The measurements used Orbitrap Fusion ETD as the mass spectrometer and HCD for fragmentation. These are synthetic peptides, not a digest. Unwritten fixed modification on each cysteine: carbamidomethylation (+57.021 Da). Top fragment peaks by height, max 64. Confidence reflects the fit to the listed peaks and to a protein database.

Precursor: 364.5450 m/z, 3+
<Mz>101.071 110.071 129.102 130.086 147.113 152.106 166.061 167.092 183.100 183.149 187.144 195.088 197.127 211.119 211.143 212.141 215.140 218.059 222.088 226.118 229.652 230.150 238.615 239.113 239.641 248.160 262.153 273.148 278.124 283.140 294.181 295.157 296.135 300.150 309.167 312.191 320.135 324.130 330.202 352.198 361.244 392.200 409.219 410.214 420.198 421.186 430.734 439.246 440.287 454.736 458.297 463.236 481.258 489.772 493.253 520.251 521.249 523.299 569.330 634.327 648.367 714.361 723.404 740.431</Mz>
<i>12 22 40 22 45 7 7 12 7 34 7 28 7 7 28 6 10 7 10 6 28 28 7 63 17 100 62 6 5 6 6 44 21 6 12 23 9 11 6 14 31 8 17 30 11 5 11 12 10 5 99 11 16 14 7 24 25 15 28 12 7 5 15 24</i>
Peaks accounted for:
m/z 147.11: y1 +K
m/z 248.16: y2 +T
m/z 361.24: y3 +L
m/z 458.30: y4 +P
m/z 229.65: y4++
m/z 740.43: y7 +GPQ
m/z 439.25: y8++ +H
m/z 489.77: y9++ +T
m/z 215.14: b2 +LT
m/z 352.20: b3 +H
m/z 409.22: b4 +G
m/z 634.33: b6 +PQ
m/z 129.10: y1-H2O
m/z 130.09: y1-NH3
m/z 230.15: y2-H2O
m/z 440.29: y4-H2O
m/z 569.33: y5-NH3
m/z 723.40: y7-NH3
m/z 430.73: y8-NH3++
m/z 481.26: y9-NH3++
m/z 197.13: b2-H2O
m/z 714.36: b7-NH3
m/z 187.14: a2
m/z 167.09: int. HG-CO
m/z 183.15: int. PL-CO
m/z 195.09: int. HG
m/z 211.12: int. TH-CO
m/z 211.14: int. PL
m/z 226.12: int. PQ
m/z 239.11: int. TH
m/z 278.12: int. THG-H2O
m/z 283.14: int. GPQ
m/z 294.18: int. PLT-H2O
m/z 296.14: int. THG
m/z 312.19: int. PLT
m/z 420.20: int. HGPQ
m/z 101.07: immonium Q
m/z 110.07: immonium H
Candidate: LTHGPQPLTK [0.99]
Chemical formula: C49H82N14O14
Calculated mass: 1090.6135 Da
Explained intensity: 71%
Backbone bonds with an ion: 8 of 9
Peptide ends: one end was not made by the enzyme